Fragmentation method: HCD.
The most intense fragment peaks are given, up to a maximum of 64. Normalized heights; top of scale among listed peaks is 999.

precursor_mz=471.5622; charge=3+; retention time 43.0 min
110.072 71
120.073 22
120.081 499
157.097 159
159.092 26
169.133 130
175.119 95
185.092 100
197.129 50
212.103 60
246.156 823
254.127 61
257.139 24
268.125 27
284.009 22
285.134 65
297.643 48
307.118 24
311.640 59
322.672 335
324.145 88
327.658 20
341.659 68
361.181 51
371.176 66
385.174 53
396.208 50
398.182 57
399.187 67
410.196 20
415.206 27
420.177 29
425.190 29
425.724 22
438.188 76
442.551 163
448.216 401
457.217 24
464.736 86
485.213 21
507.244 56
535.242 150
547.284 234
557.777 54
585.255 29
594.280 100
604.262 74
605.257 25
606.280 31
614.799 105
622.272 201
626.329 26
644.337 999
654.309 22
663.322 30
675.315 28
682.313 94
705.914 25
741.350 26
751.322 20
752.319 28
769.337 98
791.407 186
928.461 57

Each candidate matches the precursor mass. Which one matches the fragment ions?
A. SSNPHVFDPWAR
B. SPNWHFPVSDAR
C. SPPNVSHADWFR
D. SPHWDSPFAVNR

SPNWHFPVSDAR, listed as B. A count of matched b and y ions gives 3 for A, 20 for B, 4 for C and 4 for D.

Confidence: firm
Marked peaks: 644.337 -> y6, 246.156 -> y2, 120.081 -> imm(F), 448.216 -> y4, 322.672 -> y6(2+), 547.284 -> y5, 622.272 -> b5, 791.407 -> y7, 442.551 -> y11(3+), 157.097 -> a2, 535.242 -> internal PNWH, 169.133 -> internal PV-28, 614.799 -> y10(2+), 594.280 -> a5, 185.092 -> b2, 769.337 -> b6, 175.119 -> y1, 682.313 -> internal PNWHF, 324.145 -> internal WH, 464.736 -> y8(2+), 438.188 -> internal NWH, 604.262 -> b5-18, 110.072 -> imm(H), 399.187 -> internal PVSD, 285.134 -> internal HF, 212.103 -> internal PN, 311.640 -> b5(2+), 398.182 -> internal PNW, 928.461 -> y8, 557.777 -> y9(2+), 385.174 -> b6(2+), 361.181 -> y3, 197.129 -> internal PV, 396.208 -> y7(2+), 606.280 -> y10-17(2+), 663.322 -> y11(2+), 425.190 -> b7-17(2+), 585.255 -> internal NWHF, 752.319 -> b6-17, 626.329 -> y6-18, 159.092 -> imm(W), 741.350 -> a6, 257.139 -> internal HF-28, 457.217 -> a4, 485.213 -> b4